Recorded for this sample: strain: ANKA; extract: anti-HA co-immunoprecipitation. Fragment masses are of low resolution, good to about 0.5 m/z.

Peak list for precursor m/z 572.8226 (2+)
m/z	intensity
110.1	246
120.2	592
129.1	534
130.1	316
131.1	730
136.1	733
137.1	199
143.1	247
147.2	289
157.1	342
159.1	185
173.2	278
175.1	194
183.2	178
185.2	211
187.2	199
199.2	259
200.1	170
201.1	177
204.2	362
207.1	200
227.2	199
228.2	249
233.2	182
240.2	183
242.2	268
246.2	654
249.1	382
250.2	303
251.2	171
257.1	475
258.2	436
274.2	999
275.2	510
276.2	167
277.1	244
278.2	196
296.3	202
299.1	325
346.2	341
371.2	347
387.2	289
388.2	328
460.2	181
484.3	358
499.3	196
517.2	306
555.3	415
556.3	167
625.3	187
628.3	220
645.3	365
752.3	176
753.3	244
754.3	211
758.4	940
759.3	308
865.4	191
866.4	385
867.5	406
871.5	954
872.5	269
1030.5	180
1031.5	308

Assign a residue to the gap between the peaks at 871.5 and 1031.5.
The match is cysteine (C) with carbamidomethylation: gap 160.0, residue mass 160.0.

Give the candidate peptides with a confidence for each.
1) LC[+57.0215]ILQEIQK (0.99)

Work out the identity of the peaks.
- y(1), 147.2
- y(3), 388.2
- y(4), 517.2
- y(5), 645.3
- y(6), 758.4
- y(7), 871.5
- y(8), 1031.5
- b(2), 274.2
- b(3), 387.2
- b(5), 628.3
- y(1)-H2O, 129.1
- y(2)-H2O, 257.1
- y(4)-H2O, 499.3
- a(2), 246.2
- y(6) M+1, 759.3
- y(7) M+1, 872.5

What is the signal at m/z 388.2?
The ion y(3) accounts for m/z 388.2: the last 3 residues (IQK), charge 1+.

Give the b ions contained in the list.
b2, b3 and b5.